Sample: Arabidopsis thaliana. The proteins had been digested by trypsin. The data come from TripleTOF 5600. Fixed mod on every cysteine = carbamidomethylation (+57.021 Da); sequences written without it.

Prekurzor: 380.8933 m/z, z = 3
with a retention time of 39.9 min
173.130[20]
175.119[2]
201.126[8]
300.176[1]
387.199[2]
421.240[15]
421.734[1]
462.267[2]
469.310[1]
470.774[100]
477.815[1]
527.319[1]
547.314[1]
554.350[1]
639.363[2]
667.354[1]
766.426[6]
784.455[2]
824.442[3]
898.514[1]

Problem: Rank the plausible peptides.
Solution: SIVGQIRPDR
P(correct): 99%
Competing matches: none close

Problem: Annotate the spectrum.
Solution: 470.774 [y8++] | 173.130 [a2] | 421.240 [y7++] | 201.126 [b2] | 766.426 [y6-H2O] | 824.442 [y7-NH3] | 175.119 [y1] | 639.363 [y5-NH3] | 784.455 [y6] | 387.199 [y3] | 462.267 [y8-NH3++] | 527.319 [y9++]

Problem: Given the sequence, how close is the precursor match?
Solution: The computed m/z is 380.8876; the error is therefore +14.8 ppm.

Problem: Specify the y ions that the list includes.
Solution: y1, y3, y6, y7, y8 and y9.